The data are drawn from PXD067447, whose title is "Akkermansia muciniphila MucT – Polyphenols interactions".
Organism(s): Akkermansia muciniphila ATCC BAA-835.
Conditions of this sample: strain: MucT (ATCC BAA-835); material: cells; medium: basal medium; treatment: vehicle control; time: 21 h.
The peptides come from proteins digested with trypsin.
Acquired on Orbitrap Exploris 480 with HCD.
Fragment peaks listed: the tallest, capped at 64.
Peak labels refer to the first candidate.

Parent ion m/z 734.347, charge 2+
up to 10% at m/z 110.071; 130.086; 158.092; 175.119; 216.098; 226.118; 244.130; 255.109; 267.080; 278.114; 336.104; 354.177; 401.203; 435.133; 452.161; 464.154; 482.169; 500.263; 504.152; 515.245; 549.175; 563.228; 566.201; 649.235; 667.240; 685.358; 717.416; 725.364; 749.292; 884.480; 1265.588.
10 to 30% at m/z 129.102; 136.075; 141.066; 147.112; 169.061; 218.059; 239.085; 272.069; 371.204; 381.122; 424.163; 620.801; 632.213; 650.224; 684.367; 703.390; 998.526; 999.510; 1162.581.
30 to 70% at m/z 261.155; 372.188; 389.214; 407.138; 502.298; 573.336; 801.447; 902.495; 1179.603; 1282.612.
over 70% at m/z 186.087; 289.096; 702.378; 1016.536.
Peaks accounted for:
m/z 147.112: y1 +K
m/z 261.155: y2 +N
m/z 389.214: y3 +Q
m/z 502.298: y4 +I
m/z 573.336: y5 +A
m/z 702.378: y6 +E
m/z 801.447: y7 +V
m/z 902.495: y8 +T
m/z 1016.536: y9 +N
m/z 1179.603: y10 +Y
m/z 1282.612: y11 +C
m/z 186.087: b2 +AN
m/z 289.096: b3 +C
m/z 452.161: b4 +Y
m/z 566.201: b5 +N
m/z 129.102: y1-H2O
m/z 130.086: y1-NH3
m/z 244.130: y2-NH3
m/z 371.204: y3-H2O
m/z 372.188: y3-NH3
m/z 684.367: y6-H2O
m/z 685.358: y6-NH3
m/z 884.480: y8-H2O
m/z 998.526: y9-H2O
m/z 999.510: y9-NH3
m/z 500.263: y9-NH3^2+
m/z 1162.581: y10-NH3
m/z 1265.588: y11-NH3
m/z 169.061: b2-NH3
m/z 272.069: b3-NH3
m/z 435.133: b4-NH3
m/z 549.175: b5-NH3
m/z 649.235: b6-H2O
m/z 650.224: b6-NH3
m/z 749.292: b7-NH3
m/z 158.092: a2
m/z 424.163: a4
m/z 216.098: internal NT
m/z 218.059: internal NC
m/z 239.085: internal CY-CO
m/z 267.080: internal CY
m/z 278.114: internal YN
m/z 381.122: internal NCY
m/z 401.203: internal TVEA
m/z 482.169: internal CYNT
m/z 136.075: immonium Y
Best hit: ANCYNTVEAIQNK (0.99)
Modified residues: none | Chemical formula: C61H98N18O22S | Bond coverage: 11 of 12 | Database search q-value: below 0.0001 | Species: Akkermansia muciniphila | Order not shown by the fragments: A1-N2